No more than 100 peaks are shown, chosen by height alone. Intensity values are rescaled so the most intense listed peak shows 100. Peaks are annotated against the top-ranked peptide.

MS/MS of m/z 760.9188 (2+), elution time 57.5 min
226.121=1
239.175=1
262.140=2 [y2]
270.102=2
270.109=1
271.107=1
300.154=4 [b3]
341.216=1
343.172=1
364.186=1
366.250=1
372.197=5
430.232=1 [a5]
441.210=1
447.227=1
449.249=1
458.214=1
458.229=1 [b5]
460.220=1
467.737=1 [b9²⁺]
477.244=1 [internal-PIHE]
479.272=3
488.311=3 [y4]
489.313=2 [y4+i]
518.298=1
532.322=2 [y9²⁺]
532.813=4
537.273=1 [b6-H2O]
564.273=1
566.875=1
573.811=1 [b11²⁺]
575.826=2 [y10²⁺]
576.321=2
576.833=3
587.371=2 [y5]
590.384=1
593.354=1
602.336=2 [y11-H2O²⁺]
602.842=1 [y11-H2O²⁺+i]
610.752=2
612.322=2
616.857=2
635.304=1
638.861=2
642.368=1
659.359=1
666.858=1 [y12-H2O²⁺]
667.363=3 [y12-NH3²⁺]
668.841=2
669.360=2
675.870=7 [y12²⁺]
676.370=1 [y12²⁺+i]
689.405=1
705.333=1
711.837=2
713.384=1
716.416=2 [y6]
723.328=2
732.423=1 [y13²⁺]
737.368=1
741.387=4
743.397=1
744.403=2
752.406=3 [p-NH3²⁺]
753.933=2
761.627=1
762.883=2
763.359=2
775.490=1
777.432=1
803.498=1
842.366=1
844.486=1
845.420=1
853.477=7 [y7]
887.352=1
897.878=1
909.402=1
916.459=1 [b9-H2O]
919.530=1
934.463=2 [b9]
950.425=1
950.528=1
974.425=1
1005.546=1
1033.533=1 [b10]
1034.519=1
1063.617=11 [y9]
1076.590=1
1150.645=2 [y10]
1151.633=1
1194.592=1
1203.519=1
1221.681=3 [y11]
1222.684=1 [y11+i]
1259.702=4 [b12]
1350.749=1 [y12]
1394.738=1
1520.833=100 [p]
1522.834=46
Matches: {"GLEASPIHEVLIDK": 0.99}
Molecular formula: C68H113N17O22
Calculated mass: 1519.8246 Da
Mass error: -1.0 ppm
Matched intensity: 56%
Bonds covered: 11 of 13
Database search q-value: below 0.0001
Observed mass: 1519.823 Da
Residues whose order the peaks leave open: P6-I7, D13-K14

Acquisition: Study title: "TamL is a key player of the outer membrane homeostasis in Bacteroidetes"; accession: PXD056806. The sample derives from Flavobacterium johnsoniae. Conditions of this sample: medium: CYE medium. Proteolytic enzyme: trypsin. The data come from timsTOF Pro.